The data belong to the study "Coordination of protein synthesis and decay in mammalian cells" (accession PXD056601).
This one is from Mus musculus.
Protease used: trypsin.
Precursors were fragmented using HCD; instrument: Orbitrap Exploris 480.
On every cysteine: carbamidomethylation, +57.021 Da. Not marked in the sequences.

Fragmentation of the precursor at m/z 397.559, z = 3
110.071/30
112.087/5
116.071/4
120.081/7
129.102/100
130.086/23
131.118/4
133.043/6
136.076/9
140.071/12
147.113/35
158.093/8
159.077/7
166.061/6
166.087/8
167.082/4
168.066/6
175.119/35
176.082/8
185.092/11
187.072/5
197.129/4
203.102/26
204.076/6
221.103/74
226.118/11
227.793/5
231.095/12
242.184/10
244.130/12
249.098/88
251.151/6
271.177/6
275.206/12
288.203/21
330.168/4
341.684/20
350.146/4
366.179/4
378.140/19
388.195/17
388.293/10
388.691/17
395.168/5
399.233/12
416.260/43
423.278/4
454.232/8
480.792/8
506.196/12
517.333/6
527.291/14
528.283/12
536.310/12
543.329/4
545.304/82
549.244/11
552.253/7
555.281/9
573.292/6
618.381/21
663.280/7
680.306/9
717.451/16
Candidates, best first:
1. TEDKVTELKK, 0.99
Matched intensity: 37%
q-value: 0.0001
Source protein: Serine/threonine-protein kinase WNK1 (Wnk1, P83741)
Precursor neutral mass: 1189.655 Da
Identified fragments:
110.071/30 [n/a]
112.087/5 [n/a]
116.071/4 [n/a]
120.081/7 [n/a]
129.102/100 [y1-H2O]
130.086/23 [y1-NH3]
131.118/4 [n/a]
133.043/6 [n/a]
136.076/9 [n/a]
140.071/12 [n/a]
147.113/35 [y1]
158.093/8 [n/a]
159.077/7 [n/a]
166.061/6 [n/a]
166.087/8 [n/a]
167.082/4 [n/a]
168.066/6 [n/a]
175.119/35 [n/a]
176.082/8 [n/a]
185.092/11 [n/a]
187.072/5 [n/a]
197.129/4 [n/a]
203.102/26 [a2]
204.076/6 [n/a]
221.103/74 [n/a]
226.118/11 [n/a]
227.793/5 [n/a]
231.095/12 [b2]
242.184/10 [n/a]
244.130/12 [n/a]
249.098/88 [n/a]
251.151/6 [n/a]
271.177/6 [n/a]
275.206/12 [y2]
288.203/21 [n/a]
330.168/4 [internal VTE]
341.684/20 [n/a]
350.146/4 [n/a]
366.179/4 [n/a]
378.140/19 [n/a]
388.195/17 [n/a]
388.293/10 [y3]
388.691/17 [n/a]
395.168/5 [n/a]
399.233/12 [n/a]
416.260/43 [n/a]
423.278/4 [y7^2+]
454.232/8 [n/a]
480.792/8 [y8^2+]
506.196/12 [n/a]
517.333/6 [y4]
527.291/14 [n/a]
528.283/12 [n/a]
536.310/12 [y9-H2O^2+]
543.329/4 [n/a]
545.304/82 [y9^2+]
549.244/11 [n/a]
552.253/7 [n/a]
555.281/9 [b5-H2O]
573.292/6 [b5]
618.381/21 [y5]
663.280/7 [n/a]
680.306/9 [n/a]
717.451/16 [y6]